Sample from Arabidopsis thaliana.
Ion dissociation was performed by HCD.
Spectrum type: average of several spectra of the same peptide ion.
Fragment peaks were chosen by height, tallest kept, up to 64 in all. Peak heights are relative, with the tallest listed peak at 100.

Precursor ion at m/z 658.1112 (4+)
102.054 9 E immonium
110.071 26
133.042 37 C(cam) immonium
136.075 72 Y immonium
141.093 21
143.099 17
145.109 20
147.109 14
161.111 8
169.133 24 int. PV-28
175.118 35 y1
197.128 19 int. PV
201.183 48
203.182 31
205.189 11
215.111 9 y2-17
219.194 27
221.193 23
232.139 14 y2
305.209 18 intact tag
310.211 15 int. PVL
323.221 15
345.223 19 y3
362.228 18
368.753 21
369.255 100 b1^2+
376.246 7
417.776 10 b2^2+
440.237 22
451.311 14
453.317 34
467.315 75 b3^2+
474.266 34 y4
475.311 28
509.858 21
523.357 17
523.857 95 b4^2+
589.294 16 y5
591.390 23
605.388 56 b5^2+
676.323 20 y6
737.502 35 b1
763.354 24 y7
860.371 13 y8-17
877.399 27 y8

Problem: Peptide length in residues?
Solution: 19 residues long.

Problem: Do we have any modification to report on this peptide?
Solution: Yes, it has an iTRAQ 8-plex tag on the N-terminus, an iTRAQ 8-plex tag on K1 and carbamidomethylation on C10.

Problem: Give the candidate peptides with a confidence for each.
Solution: [iTRAQ8plex]-K[iTRAQ8plex]PVLYVGGGC[Carbamidomethyl]LNSSDELGR
Estimated confidence: 0.99

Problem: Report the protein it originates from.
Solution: Acetolactate synthase, chloroplastic (ALS, P17597), residues 301 to 319.

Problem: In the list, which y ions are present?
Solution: y1, y2, y3, y4, y5, y6, y7 and y8.

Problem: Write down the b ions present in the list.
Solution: b1, b2, b3, b4 and b5.

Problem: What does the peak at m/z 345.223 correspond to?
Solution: The peak at m/z 345.223 is y3: the last 3 residues (LGR), charge 1+.